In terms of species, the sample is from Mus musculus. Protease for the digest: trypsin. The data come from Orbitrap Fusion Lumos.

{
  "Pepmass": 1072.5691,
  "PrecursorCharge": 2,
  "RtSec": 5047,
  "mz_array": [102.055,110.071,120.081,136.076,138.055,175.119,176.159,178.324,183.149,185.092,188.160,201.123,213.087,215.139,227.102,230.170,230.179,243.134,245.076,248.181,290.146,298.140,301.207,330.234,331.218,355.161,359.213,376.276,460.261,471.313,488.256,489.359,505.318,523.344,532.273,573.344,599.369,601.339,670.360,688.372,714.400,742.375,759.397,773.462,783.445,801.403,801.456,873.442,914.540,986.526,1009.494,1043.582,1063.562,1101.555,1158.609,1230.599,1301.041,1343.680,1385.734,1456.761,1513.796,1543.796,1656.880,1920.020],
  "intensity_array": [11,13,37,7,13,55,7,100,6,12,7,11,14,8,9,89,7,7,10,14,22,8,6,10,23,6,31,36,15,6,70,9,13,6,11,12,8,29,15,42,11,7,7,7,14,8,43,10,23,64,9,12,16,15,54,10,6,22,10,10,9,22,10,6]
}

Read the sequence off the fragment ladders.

Precursor m/z = 1072.5691, charge = 2+, neutral mass = 2143.124 Da.

y series, reading in from the C-terminus, initial value water plus a proton (19.018):
y1 175.119: +156.101 = R
y2 290.146: +115.027 = a gap consistent with D
y4 532.273: +242.127 = possibly E + L/I (order not shown)
y6 759.397: +227.124 = possibly A + R, or L/I + N, or Q + V (order not shown)
y7 873.442: +114.045 = N
y8 986.526: +113.084 = L/I
y9 1101.555: +115.029 = D
y10 1230.599: +129.044 = E
y11 1343.680: +113.081 = L/I
y12 1456.761: +113.081 = L/I
y13 1543.796: +87.035 = S
y14 1656.880: +113.084 = L/I
End of the y ladder to MH+: 487.25 = a gap consistent with E + E, after taking off the terminal +229.16

Take a proton (1.007) as the start and read the b series from the N-terminus:
b1 359.213: +358.206 = E with the terminal +229.16
b2 488.256: +129.043 = E
b3 601.339: +113.083 = L/I
b4 688.372: +87.033 = S
b5 801.456: +113.084 = L/I
b6 914.540: +113.084 = L/I
b7 1043.582: +129.042 = E
b8 1158.609: +115.027 = D
b10 1385.734: +227.125 = possibly A + R, or L/I + N, or Q + V (order not shown)
b11 1513.796: +128.062 = Q

Across the two ladders, b 1513.796 to the complement of y 532.273: 99.07 = V

Together the steps give (tmt)-EELSLLEDLNQV<gap 242.127><gap 115.027>R, with each open stretch written as its mass. Mass does not tell L from I, so L stands for either.

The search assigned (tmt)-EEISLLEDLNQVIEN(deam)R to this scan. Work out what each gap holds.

- IE: calculated 242.127, observed 242.127
- N(deam): calculated 115.027, observed 115.027
Whole peptide: calculated 2143.121 Da, measured 2143.124.

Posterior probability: 99%
Annotation:
  230.170 intact tag
  488.256 b2
  986.526 y8
  175.119 y1
  1158.609 b8
  801.456 b5
  688.372 b4
  359.213 b1
  601.339 b3
  914.540 b6
  331.218 a1
  290.146 y2
  1543.796 y13
  1343.680 y11
  1063.562 parent-H2O^2
  1101.555 y9
  460.261 a2
  670.360 b4-H2O
  783.445 b5-H2O
  1043.582 b7
  573.344 a3
  532.273 y4
  201.123 IS internal
  102.055 E immonium
  1385.734 b10
  873.442 y7
  245.076 ED internal
  1230.599 y10
  1456.761 y12
  1656.880 y14
  1513.796 b11
  215.139 EI-CO internal
  742.375 y6-NH3
  759.397 y6
  773.462 a5
  243.134 EI internal